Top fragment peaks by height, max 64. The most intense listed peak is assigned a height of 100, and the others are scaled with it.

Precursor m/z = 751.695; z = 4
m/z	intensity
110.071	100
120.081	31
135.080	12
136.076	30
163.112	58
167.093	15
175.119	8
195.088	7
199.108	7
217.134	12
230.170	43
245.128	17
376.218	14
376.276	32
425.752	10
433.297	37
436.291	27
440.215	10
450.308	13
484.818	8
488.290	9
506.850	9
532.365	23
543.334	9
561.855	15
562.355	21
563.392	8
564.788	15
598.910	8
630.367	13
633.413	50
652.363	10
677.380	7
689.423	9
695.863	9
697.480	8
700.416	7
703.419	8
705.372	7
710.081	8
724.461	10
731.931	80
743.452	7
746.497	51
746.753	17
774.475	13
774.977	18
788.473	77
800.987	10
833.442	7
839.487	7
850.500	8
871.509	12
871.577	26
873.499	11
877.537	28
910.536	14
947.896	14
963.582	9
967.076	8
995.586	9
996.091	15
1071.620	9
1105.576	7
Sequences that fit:
- [TMT6plex]-GLK[TMT6plex]NPPGPWGLPFIGHMLTVGK[TMT6plex] (confidence 99%)
Modified residues: a TMT 6/10/11-plex tag on the N-terminus, a TMT 6/10/11-plex tag on K3 and a TMT 6/10/11-plex tag on K22 | Chemical formula: C134[13C]12H230N31[15N]3O31S | Explained intensity: 63% | Bonds covered: 15 of 21 | Protein: Cytochrome P450 1A2 (Cyp1a2, P00186) | Position in protein: 37-58 | Species: Mus musculus | Measured neutral mass: 3002.751 Da
Fragment ions:
376.276	y1 +K[TMT6plex]
433.297	y2 +G
532.365	y3 +V
633.413	y4 +T
746.497	y5 +L
877.537	y6 +M
1071.620	y8 +GH
871.577	b4
436.291	b4^2
484.818	b5^2 +P
561.855	b7^2 +PG
703.419	b9^2 +PW
731.931	b10^2 +G
788.473	b11^2 +L
910.536	b13^2 +PF
967.076	b14^2 +I
995.586	b15^2 +G
167.093	GH-CO internal
195.088	GH internal
217.134	PF-CO internal
245.128	PF internal
110.071	imm. H
120.081	imm. F
230.170	cleaved tag
562.355	b7^2 M+1
996.091	b15^2 M+1

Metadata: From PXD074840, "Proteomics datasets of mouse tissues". organism=Mus musculus. Tissue lysis in RIPA, acetone precipitation, trypsin digestion, TMT11plex labelling, ZIC-HILIC glycopeptide enrichment; Vanquish Neo nanoLC, Orbitrap Exploris 240, DDA stepped HCD. Experimental condition: strain: C57BL/6N; sex: male and female mixed in TMT set. The peptides result from digestion with trypsin. Precursors were fragmented using HCD; instrument: Orbitrap Exploris 240.